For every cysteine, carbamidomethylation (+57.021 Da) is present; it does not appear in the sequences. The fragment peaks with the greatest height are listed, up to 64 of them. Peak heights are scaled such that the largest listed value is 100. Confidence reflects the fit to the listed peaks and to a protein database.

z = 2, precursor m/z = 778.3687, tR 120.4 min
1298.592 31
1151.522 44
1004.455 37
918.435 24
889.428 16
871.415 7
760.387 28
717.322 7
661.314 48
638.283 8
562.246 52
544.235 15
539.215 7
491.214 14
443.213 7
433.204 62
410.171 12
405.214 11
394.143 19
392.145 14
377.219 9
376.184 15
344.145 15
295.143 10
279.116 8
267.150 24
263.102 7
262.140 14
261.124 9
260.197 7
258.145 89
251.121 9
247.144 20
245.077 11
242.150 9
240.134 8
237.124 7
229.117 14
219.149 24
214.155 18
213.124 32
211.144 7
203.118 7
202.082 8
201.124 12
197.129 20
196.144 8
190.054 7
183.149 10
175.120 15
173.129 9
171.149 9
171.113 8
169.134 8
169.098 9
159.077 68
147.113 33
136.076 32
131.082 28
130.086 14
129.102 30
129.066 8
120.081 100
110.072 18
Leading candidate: SAVFFDEVVEGNDK, high
Molecular formula: C69H102N16O25
Explained intensity: 74%
Observed mass: 1554.723 Da
Order not shown by the fragments: S1-A2
Assigned peaks: 120.081 imm F, 129.102 y1-H2O, 130.086 y1-NH3, 131.082 a2, 147.113 y1, 159.077 b2, 171.113 internal-AV, 201.124 internal-EV-CO, 219.149 internal-VF-CO, 229.117 internal-EV, 240.134 b3-H2O, 245.077 internal-DE, 247.144 internal-VF, 258.145 b3, 262.140 y2, 263.102 internal-FD, 267.150 internal-FF-CO, 295.143 internal-FF, 344.145 internal-DEV, 376.184 y3, 377.219 a4, 392.145 internal-FDE, 405.214 b4, 410.171 internal-FFD, 433.204 y4, 443.213 internal-DEVV, 491.214 internal-FDEV, 539.215 internal-FFDE, 544.235 y5-H2O, 562.246 y5, 661.314 y6, 760.387 y7, 871.415 y8-H2O, 889.428 y8, 1004.455 y9, 1151.522 y10, 1298.592 y11

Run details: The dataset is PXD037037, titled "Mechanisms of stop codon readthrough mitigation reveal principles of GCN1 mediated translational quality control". Species in the dataset: Caenorhabditis elegans and Homo sapiens. For digestion, trypsin was used. Instrument: Q Exactive HF (fragmentation by HCD).